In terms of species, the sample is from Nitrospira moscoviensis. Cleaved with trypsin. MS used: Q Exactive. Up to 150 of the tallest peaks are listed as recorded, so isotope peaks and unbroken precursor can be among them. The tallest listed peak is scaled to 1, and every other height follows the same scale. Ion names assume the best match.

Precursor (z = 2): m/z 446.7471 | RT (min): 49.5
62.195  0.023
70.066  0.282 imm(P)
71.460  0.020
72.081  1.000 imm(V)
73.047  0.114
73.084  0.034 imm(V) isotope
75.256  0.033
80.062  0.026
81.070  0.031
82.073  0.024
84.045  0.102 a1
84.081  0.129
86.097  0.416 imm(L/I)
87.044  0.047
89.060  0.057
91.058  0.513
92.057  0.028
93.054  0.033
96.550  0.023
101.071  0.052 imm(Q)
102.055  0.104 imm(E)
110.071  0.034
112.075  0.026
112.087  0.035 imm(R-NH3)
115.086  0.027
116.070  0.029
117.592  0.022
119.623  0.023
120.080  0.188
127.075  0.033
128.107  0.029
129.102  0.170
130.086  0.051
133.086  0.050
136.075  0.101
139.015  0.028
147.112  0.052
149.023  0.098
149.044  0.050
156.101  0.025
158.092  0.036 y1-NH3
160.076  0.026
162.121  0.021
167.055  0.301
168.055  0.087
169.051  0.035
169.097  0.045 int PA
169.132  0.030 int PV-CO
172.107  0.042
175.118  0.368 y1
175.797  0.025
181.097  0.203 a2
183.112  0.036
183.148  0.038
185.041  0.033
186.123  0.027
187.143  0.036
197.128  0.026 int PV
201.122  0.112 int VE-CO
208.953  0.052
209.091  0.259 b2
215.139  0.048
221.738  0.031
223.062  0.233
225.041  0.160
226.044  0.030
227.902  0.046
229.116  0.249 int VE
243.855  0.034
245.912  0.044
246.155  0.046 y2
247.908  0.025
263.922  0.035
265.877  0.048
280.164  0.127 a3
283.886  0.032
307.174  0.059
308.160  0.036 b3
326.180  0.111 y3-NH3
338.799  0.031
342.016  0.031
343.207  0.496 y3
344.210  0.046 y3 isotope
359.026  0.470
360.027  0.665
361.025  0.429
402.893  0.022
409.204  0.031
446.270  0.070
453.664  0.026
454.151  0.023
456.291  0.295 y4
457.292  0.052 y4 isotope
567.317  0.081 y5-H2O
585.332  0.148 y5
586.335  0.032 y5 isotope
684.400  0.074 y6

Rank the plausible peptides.
[Gln->pyro-Glu]-QPVELPAR
How sure: 0.99

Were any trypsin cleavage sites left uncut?
No missed cleavages.